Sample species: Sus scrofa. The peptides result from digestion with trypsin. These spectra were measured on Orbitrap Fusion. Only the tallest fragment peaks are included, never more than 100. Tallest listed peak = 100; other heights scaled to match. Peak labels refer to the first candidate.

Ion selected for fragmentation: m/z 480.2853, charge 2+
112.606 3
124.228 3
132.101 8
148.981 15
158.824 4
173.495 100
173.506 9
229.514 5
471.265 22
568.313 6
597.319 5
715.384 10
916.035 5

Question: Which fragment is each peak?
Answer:
y1: 132.101
b4: 471.265
b5: 568.313
b6: 715.384

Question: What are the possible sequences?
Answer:
- M(ox)PIIPFLL, 99%

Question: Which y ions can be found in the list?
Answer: y1.

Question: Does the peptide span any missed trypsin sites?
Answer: Zero missed sites.